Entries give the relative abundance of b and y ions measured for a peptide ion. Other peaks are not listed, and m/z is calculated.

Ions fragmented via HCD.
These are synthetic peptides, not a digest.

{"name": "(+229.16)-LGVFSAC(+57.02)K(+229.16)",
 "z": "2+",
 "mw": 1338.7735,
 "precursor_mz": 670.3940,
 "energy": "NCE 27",
 "masses": [343.254, 376.276, 400.276, 499.344, 536.306, 607.344, 646.413, 694.376, 733.445, 804.482, 841.444, 940.512, 964.512, 997.534],
 "heights": [89, 29, 38, 100, 34, 31, 46, 63, 23, 18, 89, 11, 8, 63],
 "annotation": ["b_1", "y_1", "b_2", "b_3", "y_2", "y_3", "b_4", "y_4", "b_5", "b_6", "y_5", "y_6", "b_7", "y_7"]}

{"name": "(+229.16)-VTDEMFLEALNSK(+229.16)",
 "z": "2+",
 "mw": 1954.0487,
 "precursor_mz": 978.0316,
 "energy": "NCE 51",
 "masses": [329.239, 376.276, 430.286, 463.308, 545.313, 577.351, 674.356, 690.435, 805.396, 952.465, 1065.549, 1194.591],
 "heights": [44, 12, 15, 9, 100, 4, 63, 1, 26, 10, 2, 1],
 "annotation": ["b_1", "y_1", "b_2", "y_2", "b_3", "y_3", "b_4", "y_4", "b_5", "b_6", "b_7", "b_8"]}

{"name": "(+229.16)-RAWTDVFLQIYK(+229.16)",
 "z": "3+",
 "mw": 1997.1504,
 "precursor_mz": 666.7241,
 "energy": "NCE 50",
 "masses": [193.639, 322.198, 372.721, 376.276, 386.271, 430.235, 457.308, 479.769, 539.339, 553.303, 643.388, 652.423, 744.435, 780.482, 859.462, 958.531, 1105.599],
 "heights": [4, 1, 5, 32, 10, 100, 3, 5, 26, 2, 2, 7, 3, 2, 50, 8, 4],
 "annotation": ["b_1++", "b_3++", "b_4++", "y_1", "b_1", "b_5++", "b_2", "b_6++", "y_2", "b_7++", "b_3", "y_3", "b_4", "y_4", "b_5", "b_6", "b_7"]}

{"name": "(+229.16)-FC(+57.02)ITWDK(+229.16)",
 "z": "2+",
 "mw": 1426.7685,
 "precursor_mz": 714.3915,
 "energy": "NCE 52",
 "masses": [376.276, 377.239, 446.260, 491.303, 537.269, 650.353, 677.382, 751.401, 778.430],
 "heights": [52, 100, 23, 10, 61, 6, 3, 2, 2],
 "annotation": ["y_1", "b_1", "y_5++", "y_2", "b_2", "b_3", "y_3", "b_4", "y_4"]}

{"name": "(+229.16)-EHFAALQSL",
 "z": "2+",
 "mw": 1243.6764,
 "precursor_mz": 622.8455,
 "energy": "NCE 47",
 "masses": [110.071, 132.102, 219.134, 357.692, 359.213, 393.211, 496.272, 643.340, 714.377, 785.414],
 "heights": [5, 8, 5, 25, 29, 4, 100, 20, 18, 9],
 "annotation": ["imm. H", "y_1", "y_2", "b_4++", "b_1", "b_5++", "b_2", "b_3", "b_4", "b_5"]}

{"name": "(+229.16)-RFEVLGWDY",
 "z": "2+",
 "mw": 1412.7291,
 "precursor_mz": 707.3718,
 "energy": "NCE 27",
 "masses": [182.081, 297.108, 381.229, 386.271, 437.771, 466.282, 483.187, 559.321, 616.835, 653.293, 662.382, 761.451, 874.535, 931.556, 1117.636, 1232.662],
 "heights": [3, 7, 1, 1, 6, 3, 1, 14, 100, 2, 3, 5, 6, 9, 6, 4],
 "annotation": ["y_1", "y_2", "b_4++", "b_1", "b_5++", "b_6++", "y_3", "b_7++", "b_8++", "y_5", "b_3", "b_4", "b_5", "b_6", "b_7", "b_8"]}

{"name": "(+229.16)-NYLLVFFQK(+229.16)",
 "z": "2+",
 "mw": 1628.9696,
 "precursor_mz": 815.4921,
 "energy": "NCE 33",
 "masses": [344.213, 376.276, 504.334, 507.276, 620.361, 651.403, 733.445, 798.471, 832.513, 897.540, 979.581, 1010.624, 1123.708, 1126.650, 1254.708, 1286.771],
 "heights": [47, 41, 32, 57, 77, 47, 88, 100, 81, 57, 28, 43, 21, 11, 7, 13],
 "annotation": ["b_1", "y_1", "y_2", "b_2", "b_3", "y_3", "b_4", "y_4", "b_5", "y_5", "b_6", "y_6", "y_7", "b_7", "b_8", "y_8"]}